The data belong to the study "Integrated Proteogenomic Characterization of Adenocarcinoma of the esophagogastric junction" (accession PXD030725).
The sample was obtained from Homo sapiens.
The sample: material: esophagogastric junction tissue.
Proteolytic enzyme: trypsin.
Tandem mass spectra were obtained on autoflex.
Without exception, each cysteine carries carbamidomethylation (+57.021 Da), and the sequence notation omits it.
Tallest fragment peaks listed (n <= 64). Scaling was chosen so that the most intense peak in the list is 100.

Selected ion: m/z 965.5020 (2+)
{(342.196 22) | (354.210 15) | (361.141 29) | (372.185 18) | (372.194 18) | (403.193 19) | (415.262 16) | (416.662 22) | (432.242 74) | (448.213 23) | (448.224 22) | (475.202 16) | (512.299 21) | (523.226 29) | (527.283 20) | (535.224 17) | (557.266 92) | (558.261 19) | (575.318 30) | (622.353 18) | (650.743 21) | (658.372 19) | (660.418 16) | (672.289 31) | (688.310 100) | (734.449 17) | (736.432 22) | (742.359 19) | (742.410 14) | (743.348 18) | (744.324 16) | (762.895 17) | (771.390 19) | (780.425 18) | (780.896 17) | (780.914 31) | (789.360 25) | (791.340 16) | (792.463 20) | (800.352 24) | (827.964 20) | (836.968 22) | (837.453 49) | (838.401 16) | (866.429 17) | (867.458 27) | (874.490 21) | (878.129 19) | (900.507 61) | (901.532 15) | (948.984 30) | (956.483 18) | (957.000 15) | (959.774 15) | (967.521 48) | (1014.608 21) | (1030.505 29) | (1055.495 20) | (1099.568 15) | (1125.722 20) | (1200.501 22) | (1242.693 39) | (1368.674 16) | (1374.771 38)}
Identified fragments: y4 = 432.242; y8 = 900.507; y11 = 1242.693; b3 = 372.194; b5 = 557.266; b6 = 688.310; b7 = 789.360; b9 = 1030.505; y13-H2O^2 = 742.410; y14-NH3^2 = 771.390; b12-NH3 = 1368.674; precursor-H2O^2 = 956.483; precursor-NH3^2 = 957.000
Possible sequences:
  (-17.03)-QFLGQMTQLNQLLGEVK [0.90]
Chemical formula: C86H140N22O26S; Error: -7.0 ppm; Share of listed intensity explained: 32%; Organism: Homo sapiens; Order not shown by the fragments: Q1-L3, G4-Q5, Q8-L9, N10-L13, G14-K17